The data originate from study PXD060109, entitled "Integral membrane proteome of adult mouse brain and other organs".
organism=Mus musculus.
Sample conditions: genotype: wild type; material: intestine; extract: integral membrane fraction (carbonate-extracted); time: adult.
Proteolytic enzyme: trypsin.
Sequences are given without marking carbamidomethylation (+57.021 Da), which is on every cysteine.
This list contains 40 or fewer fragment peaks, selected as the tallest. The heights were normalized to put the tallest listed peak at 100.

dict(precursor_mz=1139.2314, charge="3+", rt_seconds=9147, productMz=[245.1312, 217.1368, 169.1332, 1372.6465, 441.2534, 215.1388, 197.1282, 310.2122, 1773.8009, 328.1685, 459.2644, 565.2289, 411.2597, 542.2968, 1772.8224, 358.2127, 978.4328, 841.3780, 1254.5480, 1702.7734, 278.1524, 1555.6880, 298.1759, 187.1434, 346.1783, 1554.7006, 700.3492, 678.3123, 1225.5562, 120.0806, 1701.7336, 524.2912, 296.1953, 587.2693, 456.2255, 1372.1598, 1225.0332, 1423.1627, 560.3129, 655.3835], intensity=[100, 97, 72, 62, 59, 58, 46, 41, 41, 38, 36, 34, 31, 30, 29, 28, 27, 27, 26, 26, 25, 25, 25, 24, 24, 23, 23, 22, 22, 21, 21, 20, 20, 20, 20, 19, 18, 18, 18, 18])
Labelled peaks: [(278.1524, "y2 +MK"), (565.2289, "y5 +GDD"), (678.3123, "y6 +L"), (841.3780, "y7 +Y"), (978.4328, "y8 +H"), (1254.5480, "y10 +FE"), (1554.7006, "y13 +SNV"), (1701.7336, "y14 +F"), (1772.8224, "y15 +A"), (1372.1598, "y24++"), (245.1312, "b2 +LM"), (358.2127, "b3 +L"), (459.2644, "b4 +T"), (441.2534, "b4-H2O"), (655.3835, "b6-H2O"), (217.1368, "a2"), (169.1332, "internal PV-CO"), (187.1434, "internal LT-CO"), (197.1282, "internal PV"), (215.1388, "internal LT"), (296.1953, "internal PVV"), (298.1759, "internal TPV"), (328.1685, "internal MLT-H2O"), (346.1783, "internal MLT"), (411.2597, "internal LTPV"), (456.2255, "internal PVVC"), (587.2693, "internal PVVCM"), (700.3492, "internal PVVCML"), (120.0806, "Imm-F")]
Putative peptide: LMLTLTPVVCMLSAIAFSNVFEHYLGDDMK (confidence 0.90)
Theoretical neutral mass: 3414.6736 Da | Intensity explained: 76% | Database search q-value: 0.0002 | From protein: Dolichyl-diphosphooligosaccharide--protein glycosyltransferase subunit STT3B (Stt3b, Q3TDQ1) | Position in protein: 457-486 | Taxon: Mus musculus | Neutral mass: 3414.672 Da